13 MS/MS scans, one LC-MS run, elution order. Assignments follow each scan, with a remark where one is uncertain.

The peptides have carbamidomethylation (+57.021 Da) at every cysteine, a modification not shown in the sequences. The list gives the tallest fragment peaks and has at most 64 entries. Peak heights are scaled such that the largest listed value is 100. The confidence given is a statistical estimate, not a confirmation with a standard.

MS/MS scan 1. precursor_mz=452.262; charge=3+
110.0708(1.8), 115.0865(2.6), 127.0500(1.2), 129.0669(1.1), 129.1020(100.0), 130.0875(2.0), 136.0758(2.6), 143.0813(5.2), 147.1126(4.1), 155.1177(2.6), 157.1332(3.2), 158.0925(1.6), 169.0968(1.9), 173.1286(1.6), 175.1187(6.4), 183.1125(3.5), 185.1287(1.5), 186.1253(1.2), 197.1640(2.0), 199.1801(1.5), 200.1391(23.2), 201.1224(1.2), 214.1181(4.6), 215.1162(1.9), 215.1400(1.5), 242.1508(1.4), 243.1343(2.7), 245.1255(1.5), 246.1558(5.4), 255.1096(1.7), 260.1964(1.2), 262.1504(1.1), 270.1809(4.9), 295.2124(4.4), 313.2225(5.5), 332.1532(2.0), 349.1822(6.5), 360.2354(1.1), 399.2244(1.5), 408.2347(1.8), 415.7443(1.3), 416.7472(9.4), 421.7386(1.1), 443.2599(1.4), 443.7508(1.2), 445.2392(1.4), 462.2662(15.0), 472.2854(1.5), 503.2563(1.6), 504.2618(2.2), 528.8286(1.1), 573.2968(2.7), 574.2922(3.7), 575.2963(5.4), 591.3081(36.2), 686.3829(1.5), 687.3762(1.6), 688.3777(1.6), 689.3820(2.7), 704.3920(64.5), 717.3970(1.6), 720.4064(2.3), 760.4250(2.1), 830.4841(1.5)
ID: SPNILLIPGTSSR (confidence 80%) / none of these (confidence 20%)
Peaks accounted for: y(1) +R at 175.1187, y(2) +S at 262.1504, y(3) +S at 349.1822, y(7) at 717.3970, y(8) +L at 830.4841, y(8)²⁺ at 415.7443, y(9)²⁺ +L at 472.2854, y(10)²⁺ +I at 528.8286, y(1)-NH3 at 158.0925, y(2)-NH3 at 245.1255, y(3)-NH3 at 332.1532

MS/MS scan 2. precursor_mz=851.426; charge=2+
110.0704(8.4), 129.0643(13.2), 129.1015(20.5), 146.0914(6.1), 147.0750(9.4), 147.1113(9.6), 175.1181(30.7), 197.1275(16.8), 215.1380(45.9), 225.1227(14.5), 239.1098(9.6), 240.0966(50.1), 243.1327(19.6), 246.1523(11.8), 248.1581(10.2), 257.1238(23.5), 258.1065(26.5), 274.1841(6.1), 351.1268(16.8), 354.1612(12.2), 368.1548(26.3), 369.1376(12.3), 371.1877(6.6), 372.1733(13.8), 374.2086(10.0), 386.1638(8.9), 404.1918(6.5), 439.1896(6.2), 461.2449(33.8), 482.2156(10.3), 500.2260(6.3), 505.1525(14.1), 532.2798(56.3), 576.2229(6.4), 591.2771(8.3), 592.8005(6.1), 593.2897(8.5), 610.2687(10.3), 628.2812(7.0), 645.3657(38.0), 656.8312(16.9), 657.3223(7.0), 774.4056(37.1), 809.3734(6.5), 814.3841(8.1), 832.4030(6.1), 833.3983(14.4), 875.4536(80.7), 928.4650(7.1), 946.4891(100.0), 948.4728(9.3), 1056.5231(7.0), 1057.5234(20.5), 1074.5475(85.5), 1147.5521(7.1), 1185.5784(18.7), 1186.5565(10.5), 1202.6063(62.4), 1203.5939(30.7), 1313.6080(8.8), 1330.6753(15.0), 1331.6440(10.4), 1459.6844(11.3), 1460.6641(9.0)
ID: EIEQQQATEIASQAR (confidence 99%)
Peaks accounted for: y(1) +R at 175.1181, y(2) +A at 246.1523, y(3) +Q at 374.2086, y(4) +S at 461.2449, y(5) +A at 532.2798, y(6) +I at 645.3657, y(7) +E at 774.4056, y(8) +T at 875.4536, y(9) +A at 946.4891, y(10) +Q at 1074.5475, y(11) +Q at 1202.6063, y(12) +Q at 1330.6753, y(13) +E at 1459.6844, b(2) +EI at 243.1327, b(3) +E at 372.1733, b(4) +Q at 500.2260, b(5) +Q at 628.2812, y(9)-H2O at 928.4650, y(10)-H2O at 1056.5231, y(10)-NH3 at 1057.5234, y(11)-NH3 at 1185.5784, y(11)-H2O²⁺ at 592.8005, y(11)-NH3²⁺ at 593.2897, y(12)-H2O²⁺ at 656.8312, y(12)-NH3²⁺ at 657.3223, b(2)-H2O at 225.1227, b(3)-H2O at 354.1612, b(4)-H2O at 482.2156, b(7)-H2O at 809.3734, a(2) at 215.1380, int(EQ-H2O) at 240.0966, int(QQ) at 257.1238, int(EQ) at 258.1065, int(EQQ-H2O) at 368.1548, int(IEQ) at 371.1877, int(EQQ) at 386.1638

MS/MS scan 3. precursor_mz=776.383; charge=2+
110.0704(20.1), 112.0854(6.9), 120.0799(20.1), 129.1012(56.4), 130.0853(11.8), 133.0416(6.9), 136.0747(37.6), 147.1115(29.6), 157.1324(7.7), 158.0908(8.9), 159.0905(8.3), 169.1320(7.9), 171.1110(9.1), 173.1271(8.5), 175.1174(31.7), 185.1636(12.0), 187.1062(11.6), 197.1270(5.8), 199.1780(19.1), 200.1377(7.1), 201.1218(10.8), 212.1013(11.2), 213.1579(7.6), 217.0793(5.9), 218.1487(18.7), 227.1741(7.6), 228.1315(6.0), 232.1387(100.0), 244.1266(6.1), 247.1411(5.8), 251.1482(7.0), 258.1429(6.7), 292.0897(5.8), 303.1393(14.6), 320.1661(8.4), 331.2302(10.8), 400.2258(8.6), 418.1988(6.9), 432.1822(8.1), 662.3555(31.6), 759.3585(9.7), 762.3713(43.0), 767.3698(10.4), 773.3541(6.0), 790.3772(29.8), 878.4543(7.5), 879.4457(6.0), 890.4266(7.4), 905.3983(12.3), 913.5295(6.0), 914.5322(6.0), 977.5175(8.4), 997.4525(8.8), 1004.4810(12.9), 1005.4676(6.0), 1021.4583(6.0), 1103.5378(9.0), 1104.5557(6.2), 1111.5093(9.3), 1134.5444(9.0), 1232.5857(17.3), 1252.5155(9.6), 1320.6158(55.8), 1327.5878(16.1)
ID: YREVVDQMLADGR (confidence 99%)
Peaks accounted for: y(1) +R at 175.1174, y(2) +G at 232.1387, y(4) +AD at 418.1988, y(7) +QML at 790.3772, y(8) +D at 905.3983, y(9) +V at 1004.4810, y(10) +V at 1103.5378, y(11) +E at 1232.5857, b(2) +YR at 320.1661, b(6) at 762.3713, b(7) +Q at 890.4266, b(8) +M at 1021.4583, b(9) +L at 1134.5444, b(11) +AD at 1320.6158, y(1)-NH3 at 158.0908, y(7)-NH3 at 773.3541, b(2)-NH3 at 303.1393, b(3)-NH3 at 432.1822, precursor-H2O²⁺ at 767.3698, Imm-R-NH3 at 112.0854, Imm-Y at 136.0747

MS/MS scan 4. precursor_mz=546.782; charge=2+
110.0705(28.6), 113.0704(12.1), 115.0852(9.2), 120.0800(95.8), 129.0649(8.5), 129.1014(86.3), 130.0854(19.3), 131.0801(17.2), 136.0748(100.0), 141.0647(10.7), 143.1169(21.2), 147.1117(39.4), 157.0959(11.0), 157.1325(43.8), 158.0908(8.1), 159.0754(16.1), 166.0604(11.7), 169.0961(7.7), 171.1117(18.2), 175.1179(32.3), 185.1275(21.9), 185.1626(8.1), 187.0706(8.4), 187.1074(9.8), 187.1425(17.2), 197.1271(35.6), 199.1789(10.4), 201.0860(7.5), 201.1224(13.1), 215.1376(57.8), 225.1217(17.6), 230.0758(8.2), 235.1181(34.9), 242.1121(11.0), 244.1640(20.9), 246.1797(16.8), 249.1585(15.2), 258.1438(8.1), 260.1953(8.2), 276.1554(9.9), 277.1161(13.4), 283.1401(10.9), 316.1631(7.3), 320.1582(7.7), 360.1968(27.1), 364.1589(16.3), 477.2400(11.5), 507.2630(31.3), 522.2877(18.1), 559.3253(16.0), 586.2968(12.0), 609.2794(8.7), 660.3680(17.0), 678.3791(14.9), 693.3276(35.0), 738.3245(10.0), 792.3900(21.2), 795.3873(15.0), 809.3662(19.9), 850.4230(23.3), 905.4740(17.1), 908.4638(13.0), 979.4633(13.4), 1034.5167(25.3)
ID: LGLAEFADEK (confidence 99%)
Peaks accounted for: y(1) +K at 147.1117, y(2) +E at 276.1554, y(5) +FAD at 609.2794, y(6) +E at 738.3245, y(7) +A at 809.3662, y(9) +GL at 979.4633, b(2) +LG at 171.1117, y(1)-H2O at 129.1014, y(1)-NH3 at 130.0854, y(2)-H2O at 258.1438, a(2) at 143.1169, Imm-F at 120.0800

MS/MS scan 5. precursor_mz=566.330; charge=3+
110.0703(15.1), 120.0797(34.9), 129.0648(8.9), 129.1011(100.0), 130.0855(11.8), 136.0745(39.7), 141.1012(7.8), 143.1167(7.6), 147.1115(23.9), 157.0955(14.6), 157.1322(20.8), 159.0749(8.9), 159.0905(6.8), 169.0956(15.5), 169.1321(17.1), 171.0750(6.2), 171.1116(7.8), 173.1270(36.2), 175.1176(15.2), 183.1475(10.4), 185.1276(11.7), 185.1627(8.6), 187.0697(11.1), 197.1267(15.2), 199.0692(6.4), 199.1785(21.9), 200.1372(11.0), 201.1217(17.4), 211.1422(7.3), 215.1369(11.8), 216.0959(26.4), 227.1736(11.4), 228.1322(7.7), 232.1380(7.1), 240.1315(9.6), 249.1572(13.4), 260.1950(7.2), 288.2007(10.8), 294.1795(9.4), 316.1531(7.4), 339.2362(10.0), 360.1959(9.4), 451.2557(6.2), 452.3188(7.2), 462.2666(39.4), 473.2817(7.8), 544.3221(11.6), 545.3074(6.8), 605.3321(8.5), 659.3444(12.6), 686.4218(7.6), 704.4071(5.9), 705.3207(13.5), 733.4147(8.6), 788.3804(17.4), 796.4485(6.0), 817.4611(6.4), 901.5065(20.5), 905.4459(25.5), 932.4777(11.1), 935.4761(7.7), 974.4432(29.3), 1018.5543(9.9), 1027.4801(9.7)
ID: TNEPIKIPAATVPAFK (confidence 90%)
Peaks accounted for: y(1) +K at 147.1115, y(2) +F at 294.1795, y(4) +PA at 462.2666, y(7) +ATV at 733.4147, y(9) +PA at 901.5065, y(9)²⁺ at 451.2557, b(2) +TN at 216.0959, b(7) at 796.4485, y(1)-H2O at 129.1011, y(1)-NH3 at 130.0855, b(2)-NH3 at 199.0692, b(10)-NH3 at 1018.5543, int(PAA) at 240.1315, int(PIK) at 339.2362, int(PIKI) at 452.3188, Imm-F at 120.0797

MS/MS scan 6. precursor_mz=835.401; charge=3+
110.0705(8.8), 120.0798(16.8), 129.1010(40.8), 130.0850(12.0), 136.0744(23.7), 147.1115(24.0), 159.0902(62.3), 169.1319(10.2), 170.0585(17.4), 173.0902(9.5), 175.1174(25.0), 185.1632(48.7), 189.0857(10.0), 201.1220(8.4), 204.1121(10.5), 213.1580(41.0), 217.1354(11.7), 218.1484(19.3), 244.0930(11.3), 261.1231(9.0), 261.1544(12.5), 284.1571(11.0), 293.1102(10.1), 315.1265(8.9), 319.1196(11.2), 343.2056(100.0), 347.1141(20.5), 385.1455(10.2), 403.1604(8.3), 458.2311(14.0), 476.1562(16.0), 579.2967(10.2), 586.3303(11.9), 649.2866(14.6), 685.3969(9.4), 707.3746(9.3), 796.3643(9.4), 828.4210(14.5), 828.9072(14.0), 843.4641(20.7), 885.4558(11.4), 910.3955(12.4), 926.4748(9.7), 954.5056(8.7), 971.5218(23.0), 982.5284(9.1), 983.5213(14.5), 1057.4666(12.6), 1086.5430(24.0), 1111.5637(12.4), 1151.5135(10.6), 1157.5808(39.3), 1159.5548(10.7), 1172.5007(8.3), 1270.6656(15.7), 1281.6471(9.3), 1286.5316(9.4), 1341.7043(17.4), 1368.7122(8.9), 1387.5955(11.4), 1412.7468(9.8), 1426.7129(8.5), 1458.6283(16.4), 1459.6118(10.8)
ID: WCELM[Oxidation]LDQAALADQGTVKDPAR (confidence 99%)
Peaks accounted for: y(1) +R at 175.1174, y(3) +PA at 343.2056, y(4) +D at 458.2311, y(5) +K at 586.3303, y(6) +V at 685.3969, y(8) +GT at 843.4641, y(9) +Q at 971.5218, y(10) +D at 1086.5430, y(11) +A at 1157.5808, y(11)²⁺ at 579.2967, y(12) +L at 1270.6656, y(13) +A at 1341.7043, y(14) +A at 1412.7468, y(16)²⁺ +DQ at 828.4210, y(21)²⁺ at 1159.5548, b(2) +WC at 347.1141, b(3) +E at 476.1562, y(9)-NH3 at 954.5056, a(2) at 319.1196, int(TV) at 201.1220, int(DQ) at 244.0930, int(LM[Oxidation]) at 261.1231, int(DQA) at 315.1265, int(CEL) at 403.1604, Imm-W at 159.0902
Likely also present: IVATNDFNFGAMENK (2+), giving y(1) at 147.1115, b(2) at 213.1580, y(2) at 261.1544, y(7) at 796.3643, y(9) at 1057.4666, y(10) at 1172.5007, y(11) at 1286.5316, y(12) at 1387.5955, y(13) at 1458.6283

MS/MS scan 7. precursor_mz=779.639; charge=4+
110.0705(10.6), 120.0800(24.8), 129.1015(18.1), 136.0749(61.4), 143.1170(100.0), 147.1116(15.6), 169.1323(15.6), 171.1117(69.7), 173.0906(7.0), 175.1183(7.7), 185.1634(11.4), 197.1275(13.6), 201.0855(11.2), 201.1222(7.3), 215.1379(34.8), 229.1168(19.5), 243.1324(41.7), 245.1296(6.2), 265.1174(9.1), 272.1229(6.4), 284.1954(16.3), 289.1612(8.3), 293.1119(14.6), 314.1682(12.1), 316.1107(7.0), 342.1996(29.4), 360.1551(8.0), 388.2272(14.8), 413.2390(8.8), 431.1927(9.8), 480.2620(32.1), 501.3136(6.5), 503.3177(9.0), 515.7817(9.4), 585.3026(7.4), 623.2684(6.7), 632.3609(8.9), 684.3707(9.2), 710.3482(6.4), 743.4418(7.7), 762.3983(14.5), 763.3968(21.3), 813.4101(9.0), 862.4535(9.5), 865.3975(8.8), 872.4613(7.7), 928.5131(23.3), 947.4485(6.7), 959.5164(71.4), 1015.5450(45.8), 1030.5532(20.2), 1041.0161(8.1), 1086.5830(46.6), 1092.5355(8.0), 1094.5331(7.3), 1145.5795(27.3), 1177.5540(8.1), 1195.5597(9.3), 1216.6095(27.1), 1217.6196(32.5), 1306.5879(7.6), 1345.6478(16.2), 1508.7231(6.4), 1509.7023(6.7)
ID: AVIEAAEDVHPLNFTYEADAPVMEKVEK (confidence 99%)
Peaks accounted for: y(1) +K at 147.1116, y(4) +KVE at 503.3177, y(5) +E at 632.3609, y(6) +M at 763.3968, y(7) +V at 862.4535, y(8) +P at 959.5164, y(8)²⁺ at 480.2620, y(9) +A at 1030.5532, y(9)²⁺ at 515.7817, y(10) +D at 1145.5795, y(11) +A at 1216.6095, y(12) +E at 1345.6478, y(13) +Y at 1508.7231, y(18)²⁺ at 1041.0161, b(2) +AV at 171.1117, b(3) +I at 284.1954, b(4) +E at 413.2390, b(26)³⁺ at 947.4485, y(1)-H2O at 129.1015, a(2) at 143.1170, int(PV-CO) at 169.1323, int(EA-CO) at 173.0906, int(PV) at 197.1275, int(EA) at 201.0855, int(IE-CO) at 215.1379, int(IE) at 243.1324, int(TY) at 265.1174, int(EAA) at 272.1229, int(YE) at 293.1119, int(IEA) at 314.1682, int(AED) at 316.1107, int(VME) at 360.1551, int(PVMEK) at 585.3026, int(PVMEKV) at 684.3707, Imm-H at 110.0705, Imm-F at 120.0800, Imm-Y at 136.0749
Likely also present: IDLMASGQELIVNR (2+), giving y(1) at 175.1183, b(2) at 229.1168, y(2) at 289.1612, b(3) at 342.1996, y(3) at 388.2272, y(4) at 501.3136, y(8) at 928.5131, y(9) at 1015.5450, y(10) at 1086.5830, y(11) at 1217.6196

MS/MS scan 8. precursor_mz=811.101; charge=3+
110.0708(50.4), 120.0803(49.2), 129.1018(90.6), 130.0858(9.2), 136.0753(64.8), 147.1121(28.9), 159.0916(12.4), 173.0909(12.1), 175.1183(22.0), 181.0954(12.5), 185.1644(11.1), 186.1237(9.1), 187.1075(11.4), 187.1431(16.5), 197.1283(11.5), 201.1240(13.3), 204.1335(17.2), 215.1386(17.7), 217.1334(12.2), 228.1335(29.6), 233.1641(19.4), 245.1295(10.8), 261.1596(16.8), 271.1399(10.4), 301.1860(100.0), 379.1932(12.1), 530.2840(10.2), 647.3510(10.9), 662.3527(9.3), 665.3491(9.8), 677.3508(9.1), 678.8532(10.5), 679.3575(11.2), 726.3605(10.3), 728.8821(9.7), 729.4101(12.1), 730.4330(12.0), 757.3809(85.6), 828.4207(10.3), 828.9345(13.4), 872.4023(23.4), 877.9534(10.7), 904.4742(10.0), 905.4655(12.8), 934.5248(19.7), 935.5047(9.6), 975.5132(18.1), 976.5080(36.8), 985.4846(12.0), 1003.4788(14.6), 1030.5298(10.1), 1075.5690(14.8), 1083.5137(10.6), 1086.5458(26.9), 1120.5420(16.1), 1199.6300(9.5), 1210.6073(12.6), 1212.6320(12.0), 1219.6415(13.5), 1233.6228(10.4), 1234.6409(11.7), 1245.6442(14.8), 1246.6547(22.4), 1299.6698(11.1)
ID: KIQNYLSQPFHVAEVFTGAPGK (confidence 99%)
Peaks accounted for: y(1) +K at 147.1121, y(2) +G at 204.1335, y(3) +P at 301.1860, y(6) +TGA at 530.2840, y(7) +F at 677.3508, y(9) +EV at 905.4655, y(10) +A at 976.5080, y(11) +V at 1075.5690, y(12) +H at 1212.6320, y(14)²⁺ +PF at 728.8821, b(5) at 647.3510, b(8) +LSQ at 975.5132, b(10) +PF at 1219.6415, b(11)²⁺ +H at 678.8532, b(14)²⁺ +VAE at 828.4207, b(15)²⁺ +V at 877.9534, b(18)²⁺ +FTG at 1030.5298, y(1)-H2O at 129.1018, y(1)-NH3 at 130.0858, y(2)-H2O at 186.1237, y(2)-NH3 at 187.1075, y(20)-H2O²⁺ at 1086.5458, int(LS) at 201.1240, int(PF-CO) at 217.1334, int(PF) at 245.1295, Imm-H at 110.0708, Imm-F at 120.0803, Imm-Y at 136.0753, b(11)²⁺ iso1 at 679.3575

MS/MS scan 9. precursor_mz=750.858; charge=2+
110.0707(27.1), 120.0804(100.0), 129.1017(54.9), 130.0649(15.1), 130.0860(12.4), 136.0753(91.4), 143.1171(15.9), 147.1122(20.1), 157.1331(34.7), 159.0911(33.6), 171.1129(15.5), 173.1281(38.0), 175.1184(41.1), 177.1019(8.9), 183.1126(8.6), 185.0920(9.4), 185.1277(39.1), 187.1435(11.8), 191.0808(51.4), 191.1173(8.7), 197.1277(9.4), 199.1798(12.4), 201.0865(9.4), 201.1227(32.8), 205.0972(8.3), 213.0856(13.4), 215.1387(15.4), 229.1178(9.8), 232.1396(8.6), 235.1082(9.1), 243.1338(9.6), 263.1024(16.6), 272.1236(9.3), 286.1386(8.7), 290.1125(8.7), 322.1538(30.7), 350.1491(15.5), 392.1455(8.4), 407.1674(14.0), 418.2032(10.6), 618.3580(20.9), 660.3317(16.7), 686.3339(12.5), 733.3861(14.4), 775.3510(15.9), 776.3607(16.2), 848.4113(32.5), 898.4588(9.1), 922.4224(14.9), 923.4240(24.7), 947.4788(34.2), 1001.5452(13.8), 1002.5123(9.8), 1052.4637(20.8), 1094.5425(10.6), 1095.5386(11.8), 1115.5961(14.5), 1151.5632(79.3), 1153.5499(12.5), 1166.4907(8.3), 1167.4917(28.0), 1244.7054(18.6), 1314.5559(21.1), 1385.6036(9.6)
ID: YWGFVDDSSLVGR (confidence 99%)
Peaks accounted for: y(1) +R at 175.1184, y(2) +G at 232.1396, y(6) at 618.3580, y(7) +D at 733.3861, y(8) +D at 848.4113, y(9) +V at 947.4788, y(10) +F at 1094.5425, y(11) +G at 1151.5632, b(2) +YW at 350.1491, b(3) +G at 407.1674, a(2) at 322.1538, Imm-F at 120.0804, Imm-Y at 136.0753, Imm-W at 159.0911, y(10) iso1 at 1095.5386
Likely also present: LAFDEFDELAGDR (2+), giving b(2) at 185.1277, y(4) at 418.2032, y(6) at 660.3317, y(7) at 775.3510, y(8) at 922.4224, y(10) at 1166.4907

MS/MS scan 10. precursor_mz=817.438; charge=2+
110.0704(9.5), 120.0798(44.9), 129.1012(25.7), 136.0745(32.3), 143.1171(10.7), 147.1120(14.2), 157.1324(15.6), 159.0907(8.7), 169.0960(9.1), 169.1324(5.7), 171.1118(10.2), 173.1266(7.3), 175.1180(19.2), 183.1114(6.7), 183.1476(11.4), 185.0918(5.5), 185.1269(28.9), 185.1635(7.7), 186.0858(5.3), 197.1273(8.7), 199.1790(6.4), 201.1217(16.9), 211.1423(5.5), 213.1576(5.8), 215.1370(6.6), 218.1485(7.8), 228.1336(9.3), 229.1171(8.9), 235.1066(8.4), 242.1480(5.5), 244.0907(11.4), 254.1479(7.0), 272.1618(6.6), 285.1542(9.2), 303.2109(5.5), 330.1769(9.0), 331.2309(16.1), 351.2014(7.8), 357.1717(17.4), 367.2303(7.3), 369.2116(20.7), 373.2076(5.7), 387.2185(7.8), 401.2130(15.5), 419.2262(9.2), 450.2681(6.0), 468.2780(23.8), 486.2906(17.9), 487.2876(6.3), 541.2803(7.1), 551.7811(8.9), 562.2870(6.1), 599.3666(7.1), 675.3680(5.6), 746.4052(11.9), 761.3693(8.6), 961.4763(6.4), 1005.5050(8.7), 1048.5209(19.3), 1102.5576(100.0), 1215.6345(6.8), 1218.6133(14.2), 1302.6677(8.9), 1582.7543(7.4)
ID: ALFSLPCVALGQTTR (confidence 99%)
Peaks accounted for: y(1) +R at 175.1180, y(5) at 562.2870, y(6) +L at 675.3680, y(7) +A at 746.4052, y(9) +CV at 1005.5050, y(10) +P at 1102.5576, y(10)²⁺ at 551.7811, y(11) +L at 1215.6345, y(12) +S at 1302.6677, b(2) +AL at 185.1269, b(4) +FS at 419.2262, b(4)-H2O at 401.2130, a(2) at 157.1324, int(ALG) at 242.1480, Imm-F at 120.0798

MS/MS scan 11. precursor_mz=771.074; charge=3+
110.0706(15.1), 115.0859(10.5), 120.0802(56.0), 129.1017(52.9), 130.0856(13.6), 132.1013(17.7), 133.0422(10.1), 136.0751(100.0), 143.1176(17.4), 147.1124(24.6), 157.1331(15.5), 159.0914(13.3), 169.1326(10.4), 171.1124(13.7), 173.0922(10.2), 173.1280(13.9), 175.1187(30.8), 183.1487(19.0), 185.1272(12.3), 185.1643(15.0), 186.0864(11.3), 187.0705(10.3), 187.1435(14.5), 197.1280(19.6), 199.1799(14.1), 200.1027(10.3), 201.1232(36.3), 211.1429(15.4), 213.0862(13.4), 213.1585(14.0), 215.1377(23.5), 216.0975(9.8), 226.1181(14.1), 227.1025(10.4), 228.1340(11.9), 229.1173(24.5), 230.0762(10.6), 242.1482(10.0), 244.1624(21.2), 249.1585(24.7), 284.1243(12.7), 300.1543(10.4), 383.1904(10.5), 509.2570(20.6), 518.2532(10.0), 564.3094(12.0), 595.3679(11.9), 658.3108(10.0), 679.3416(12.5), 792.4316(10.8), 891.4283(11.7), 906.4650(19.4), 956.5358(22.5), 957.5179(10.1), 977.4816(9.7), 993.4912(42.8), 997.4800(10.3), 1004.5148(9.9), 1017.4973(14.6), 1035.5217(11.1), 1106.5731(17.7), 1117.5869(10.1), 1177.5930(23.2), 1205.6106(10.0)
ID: AQGHLLEGQTVALSNLDEFIR (confidence 90%)
Peaks accounted for: y(1) +R at 175.1187, y(4) +EFI at 564.3094, y(5) +D at 679.3416, y(6) +L at 792.4316, y(7) +N at 906.4650, y(8) +S at 993.4912, y(9) +L at 1106.5731, b(2) +AQ at 200.1027, b(10) at 1035.5217, b(12) +VA at 1205.6106, b(10)-H2O at 1017.4973, b(10)-H2O²⁺ at 509.2570, int(LEG) at 300.1543, Imm-H at 110.0706, Imm-F at 120.0802

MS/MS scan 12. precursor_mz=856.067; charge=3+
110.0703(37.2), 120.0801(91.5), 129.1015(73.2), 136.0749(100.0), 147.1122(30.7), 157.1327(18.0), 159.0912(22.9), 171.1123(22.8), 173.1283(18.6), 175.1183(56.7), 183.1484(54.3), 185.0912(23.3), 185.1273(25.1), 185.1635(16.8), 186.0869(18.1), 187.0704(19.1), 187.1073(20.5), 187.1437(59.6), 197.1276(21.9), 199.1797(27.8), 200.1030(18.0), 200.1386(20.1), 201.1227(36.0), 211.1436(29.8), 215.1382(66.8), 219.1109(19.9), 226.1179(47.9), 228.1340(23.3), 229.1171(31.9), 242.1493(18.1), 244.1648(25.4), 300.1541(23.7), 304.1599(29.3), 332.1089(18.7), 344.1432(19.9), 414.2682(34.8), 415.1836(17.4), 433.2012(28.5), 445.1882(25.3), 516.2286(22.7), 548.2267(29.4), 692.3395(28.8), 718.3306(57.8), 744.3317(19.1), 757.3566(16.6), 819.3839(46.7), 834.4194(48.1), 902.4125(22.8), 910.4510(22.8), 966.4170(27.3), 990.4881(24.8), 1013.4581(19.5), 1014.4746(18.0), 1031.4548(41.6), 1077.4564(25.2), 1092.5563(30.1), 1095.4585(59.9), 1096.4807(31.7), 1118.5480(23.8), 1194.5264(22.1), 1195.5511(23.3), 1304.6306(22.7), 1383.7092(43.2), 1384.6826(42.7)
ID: TLDDLGELATDDLVEM[Oxidation]TGIDEER (confidence 99%)
Peaks accounted for: y(1) +R at 175.1183, y(2) +E at 304.1599, y(3) +E at 433.2012, y(4) +D at 548.2267, y(6) +GI at 718.3306, y(7) +T at 819.3839, y(8) +M[Oxidation] at 966.4170, y(9) +E at 1095.4585, y(10) +V at 1194.5264, b(2) +TL at 215.1382, b(4) +DD at 445.1882, b(7) +LGE at 744.3317, y(8)-CH4SO at 902.4125, y(9)-CH4SO at 1031.4548, y(9)-H2O at 1077.4564, b(2)-H2O at 197.1276, b(9)-H2O at 910.4510, a(2) at 187.1437, int(LGE) at 300.1541, int(TDD) at 332.1089, int(LDD) at 344.1432, int(DLGE) at 415.1836

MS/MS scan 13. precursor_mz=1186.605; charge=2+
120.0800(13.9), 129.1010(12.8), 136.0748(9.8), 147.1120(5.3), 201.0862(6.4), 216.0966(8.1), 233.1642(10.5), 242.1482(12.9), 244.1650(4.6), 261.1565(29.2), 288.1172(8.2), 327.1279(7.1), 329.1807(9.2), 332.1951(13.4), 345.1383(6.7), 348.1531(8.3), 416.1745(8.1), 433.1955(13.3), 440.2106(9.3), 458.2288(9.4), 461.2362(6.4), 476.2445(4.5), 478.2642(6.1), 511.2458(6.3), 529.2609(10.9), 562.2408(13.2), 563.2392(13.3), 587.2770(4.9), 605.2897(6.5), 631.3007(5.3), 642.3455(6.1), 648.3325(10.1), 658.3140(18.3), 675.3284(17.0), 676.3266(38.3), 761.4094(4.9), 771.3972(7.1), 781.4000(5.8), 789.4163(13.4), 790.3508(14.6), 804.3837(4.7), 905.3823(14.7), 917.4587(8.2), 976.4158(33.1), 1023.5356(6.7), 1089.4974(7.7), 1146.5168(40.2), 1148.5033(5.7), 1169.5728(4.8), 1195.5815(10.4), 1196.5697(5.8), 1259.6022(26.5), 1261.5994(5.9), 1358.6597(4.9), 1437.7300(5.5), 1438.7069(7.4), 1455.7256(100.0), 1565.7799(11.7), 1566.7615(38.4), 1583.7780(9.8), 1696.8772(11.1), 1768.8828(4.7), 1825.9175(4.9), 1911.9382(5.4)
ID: LFAESGAIQPVLGIADDLEGDNK (confidence 99%)
Peaks accounted for: y(1) +K at 147.1120, y(4) +GDN at 433.1955, y(5) +E at 562.2408, y(6) +L at 675.3284, y(7) +D at 790.3508, y(8) +D at 905.3823, y(9) +A at 976.4158, y(10) +I at 1089.4974, y(11) +G at 1146.5168, y(12) +L at 1259.6022, y(13) +V at 1358.6597, y(14) +P at 1455.7256, y(15) +Q at 1583.7780, y(16) +I at 1696.8772, y(19) +SGA at 1911.9382, b(2) +LF at 261.1565, b(3) +A at 332.1951, b(4) +E at 461.2362, b(6) +SG at 605.2897, b(7) +A at 676.3266, b(8) +I at 789.4163, b(9) +Q at 917.4587, y(1)-H2O at 129.1010, y(4)-NH3 at 416.1745, y(14)-H2O at 1437.7300, y(14)-NH3 at 1438.7069, y(15)-H2O at 1565.7799, y(15)-NH3 at 1566.7615, b(6)-H2O at 587.2770, b(7)-H2O at 658.3140, b(8)-H2O at 771.3972, a(2) at 233.1642, a(7) at 648.3325, a(8) at 761.4094, int(AE) at 201.0862, int(SGA) at 216.0966, int(IQ) at 242.1482, int(AES) at 288.1172, int(SGAI) at 329.1807, int(AESG) at 345.1383, int(FAE) at 348.1531, Imm-F at 120.0800

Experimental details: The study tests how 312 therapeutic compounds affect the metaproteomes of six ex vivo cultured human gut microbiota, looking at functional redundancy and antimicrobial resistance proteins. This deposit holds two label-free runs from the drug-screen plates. Sample conditions: organism: human gut metagenome; material: feces (ex vivo cultured gut microbiota). Digestion protease: trypsin. Run on Orbitrap Exploris 480, fragmented with HCD.